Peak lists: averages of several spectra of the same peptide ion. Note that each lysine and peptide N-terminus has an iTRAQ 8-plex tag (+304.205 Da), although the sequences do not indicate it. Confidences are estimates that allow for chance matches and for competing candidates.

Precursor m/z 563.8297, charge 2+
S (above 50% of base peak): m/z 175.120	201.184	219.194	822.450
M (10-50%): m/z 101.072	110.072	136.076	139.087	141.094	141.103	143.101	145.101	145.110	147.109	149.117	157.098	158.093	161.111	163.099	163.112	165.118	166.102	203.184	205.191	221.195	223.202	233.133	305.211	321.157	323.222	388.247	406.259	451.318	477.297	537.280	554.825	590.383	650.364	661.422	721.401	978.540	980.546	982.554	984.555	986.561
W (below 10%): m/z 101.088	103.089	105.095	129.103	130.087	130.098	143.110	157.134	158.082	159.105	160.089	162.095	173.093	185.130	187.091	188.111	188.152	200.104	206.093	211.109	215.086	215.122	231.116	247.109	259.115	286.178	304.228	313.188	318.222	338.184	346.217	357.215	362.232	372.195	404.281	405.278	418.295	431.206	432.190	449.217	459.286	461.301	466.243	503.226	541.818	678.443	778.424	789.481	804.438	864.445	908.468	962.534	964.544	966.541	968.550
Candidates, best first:
- TALAQYR - almost certain
Mods: only the fixed ones
Chemical formula: C43[13C]7H83N14[15N]O14
Protein match: ATP synthase subunit alpha (atpA, P0ABB0)
Residues: 395-401
Marked peaks: [(175.120, "y1"), (136.076, "imm(Y)"), (721.401, "y6"), (158.093, "y1-NH3"), (477.297, "b2"), (321.157, "y2-NH3"), (590.383, "b3"), (305.211, "intact tag"), (650.364, "y5"), (537.280, "y4"), (554.825, "prec-H2O^2+"), (101.072, "imm(Q)"), (406.259, "b1"), (661.422, "b4"), (789.481, "b5"), (338.184, "y2"), (466.243, "y3"), (449.217, "y3-NH3"), (313.188, "internal LAQ"), (459.286, "b2-H2O")]

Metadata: Taxonomy: Escherichia coli. Precursors were fragmented using HCD.